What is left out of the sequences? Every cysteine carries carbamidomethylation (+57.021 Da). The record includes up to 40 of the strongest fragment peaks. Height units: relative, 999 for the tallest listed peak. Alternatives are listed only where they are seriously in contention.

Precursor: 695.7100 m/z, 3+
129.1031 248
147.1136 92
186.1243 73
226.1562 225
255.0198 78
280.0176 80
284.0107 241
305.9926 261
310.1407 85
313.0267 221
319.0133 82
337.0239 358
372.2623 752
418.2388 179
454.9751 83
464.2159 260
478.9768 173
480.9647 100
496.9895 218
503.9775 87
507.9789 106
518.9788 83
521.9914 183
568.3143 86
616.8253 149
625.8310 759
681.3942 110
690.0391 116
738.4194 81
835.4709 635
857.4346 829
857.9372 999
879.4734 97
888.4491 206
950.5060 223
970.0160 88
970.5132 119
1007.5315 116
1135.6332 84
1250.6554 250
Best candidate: GPTGERPLAAGKDPGPPDPKK
Assignment confidence: 90%
Formula: C91H149N27O29
Calculated monoisotopic mass: 2084.1015 Da
Precursor mass error: +3.2 ppm
Bonds covered: 9 of 20
Source protein: Myosin light chain kinase 2, skeletal/cardiac muscle (MYLK2, Q9H1R3)
Organism: Homo sapiens
Residues whose order the peaks leave open: G1-A9, P16-D18, P19-K20
Assigned peaks: 857.9372 [b18^2 iso1] | 857.4346 [b18^2] | 625.8310 [b13^2] | 372.2623 [y3] | 835.4709 [y8] | 464.2159 [internal PGPPD] | 1250.6554 [b13] | 129.1031 [y1-H2O] | 226.1562 [internal PK] | 950.5060 [b10] | 418.2388 [y8^2] | 616.8253 [b13-H2O^2] | 970.5132 [b20^2 iso1] | 690.0391 [prec-NH3^3] | 1007.5315 [b11] | 681.3942 [y6] | 879.4734 [b9] | 147.1136 [y1] | 970.0160 [b20^2] | 568.3143 [b12^2] | 310.1407 [internal PPD] | 1135.6332 [b12] | 738.4194 [y7] | 186.1243 [internal GK]

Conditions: The origin of the sample is Homo sapiens. Digest: trypsin. Fragmentation was done with HCD.